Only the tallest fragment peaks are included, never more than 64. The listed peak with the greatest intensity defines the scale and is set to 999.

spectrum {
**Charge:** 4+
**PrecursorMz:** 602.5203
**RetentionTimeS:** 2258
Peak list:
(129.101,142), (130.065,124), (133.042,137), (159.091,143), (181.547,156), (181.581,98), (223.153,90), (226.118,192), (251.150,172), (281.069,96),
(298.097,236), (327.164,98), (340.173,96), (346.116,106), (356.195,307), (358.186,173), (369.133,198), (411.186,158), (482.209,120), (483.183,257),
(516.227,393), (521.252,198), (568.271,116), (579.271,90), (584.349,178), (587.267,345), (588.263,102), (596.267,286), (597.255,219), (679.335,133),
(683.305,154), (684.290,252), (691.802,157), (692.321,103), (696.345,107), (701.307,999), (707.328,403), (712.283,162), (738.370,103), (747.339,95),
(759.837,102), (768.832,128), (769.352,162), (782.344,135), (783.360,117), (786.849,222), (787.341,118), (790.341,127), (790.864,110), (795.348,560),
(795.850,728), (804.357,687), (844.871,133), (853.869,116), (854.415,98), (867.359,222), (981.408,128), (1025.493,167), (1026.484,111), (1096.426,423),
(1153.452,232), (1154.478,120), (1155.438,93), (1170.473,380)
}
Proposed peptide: NSRYWC(cam)NDGKTPGAVNAC(cam)HLS
Confidence: 99%
Mods: carbamidomethylation on C6 and carbamidomethylation on C18 | Elemental formula: C100H151N33O33S2 | Matched intensity: 66% | Bond coverage: 14 of 20 | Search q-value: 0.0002 | Observed mass: 2406.052 Da
Labelled peaks: [(133.042, "immonium C(cam)"), (159.091, "immonium W"), (226.118, "internal-PGA"), (251.150, "internal-HL"), (298.097, "internal-C(cam)H"), (340.173, "b3-18"), (356.195, "y3"), (358.186, "b3"), (369.133, "internal-AC(cam)H"), (411.186, "internal-C(cam)HL"), (483.183, "internal-NAC(cam)H"), (516.227, "y4"), (521.252, "b4"), (587.267, "y5"), (679.335, "a5"), (683.305, "y6-18"), (684.290, "y6-17"), (691.802, "b11^2+"), (701.307, "y6"), (707.328, "b5"), (759.837, "b13-18^2+"), (768.832, "b13^2+"), (783.360, "y7-17"), (795.348, "b14-18^2+"), (795.850, "b14-17^2+"), (804.357, "b14^2+"), (867.359, "b6"), (981.408, "b7"), (1025.493, "y10"), (1096.426, "b8"), (1153.452, "b9")]

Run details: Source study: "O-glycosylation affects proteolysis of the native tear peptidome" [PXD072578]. The biological source of the sample is Homo sapiens. Experimental condition: material: tear fluid; extract: endogenous peptides (10 kDa filtrate). Measurement was carried out with no protease digestion. Instrument: Orbitrap Eclipse; fragmentation: HCD.